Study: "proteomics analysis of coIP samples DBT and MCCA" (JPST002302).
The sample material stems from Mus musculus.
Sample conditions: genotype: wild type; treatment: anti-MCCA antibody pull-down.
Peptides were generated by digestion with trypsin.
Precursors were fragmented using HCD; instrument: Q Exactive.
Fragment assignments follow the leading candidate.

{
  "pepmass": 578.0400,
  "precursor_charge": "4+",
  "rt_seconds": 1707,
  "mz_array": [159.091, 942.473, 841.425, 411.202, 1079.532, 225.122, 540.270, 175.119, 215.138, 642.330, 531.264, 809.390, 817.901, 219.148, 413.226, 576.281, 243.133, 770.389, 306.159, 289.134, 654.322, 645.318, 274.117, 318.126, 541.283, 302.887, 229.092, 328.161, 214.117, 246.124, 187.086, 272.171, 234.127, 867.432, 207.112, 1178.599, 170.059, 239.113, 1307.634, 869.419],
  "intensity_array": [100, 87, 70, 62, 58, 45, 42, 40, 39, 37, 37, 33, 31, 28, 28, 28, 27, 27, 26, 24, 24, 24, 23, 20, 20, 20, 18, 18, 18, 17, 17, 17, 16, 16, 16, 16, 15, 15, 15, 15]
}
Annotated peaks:
* 175.119 = y1
* 413.226 = y3
* 541.283 = y4
* 642.330 = y5
* 770.389 = y6
* 841.425 = y7
* 942.473 = y8
* 1079.532 = y9
* 540.270 = y9^2+
* 1178.599 = y10
* 1307.634 = y11
* 654.322 = y11^2+
* 817.901 = y14^2+
* 867.432 = y15^2+
* 243.133 = b2
* 576.281 = b4
* 531.264 = y9-H2O^2+
* 645.318 = y11-H2O^2+
* 809.390 = y14-NH3^2+
* 225.122 = b2-H2O
* 411.202 = b3-H2O
* 215.138 = a2
* 214.117 = int VN
* 229.092 = int NN
* 239.113 = int HT
* 246.124 = int SW-CO
* 274.117 = int SW
* 328.161 = int VNN
* 159.091 = imm(W)
Putative IDs:
  [Acetyl]-ISWFVNNVEVHTAQTQTHR (85%)
PTMs: acetylation on the N-terminus
Molecular formula: C102H153N31O31
Calculated monoisotopic mass: 2308.1349 Da
Error: -1.7 ppm
Intensity explained: 83%
Bonds covered: 13 of 18
Precursor neutral mass: 2308.131 Da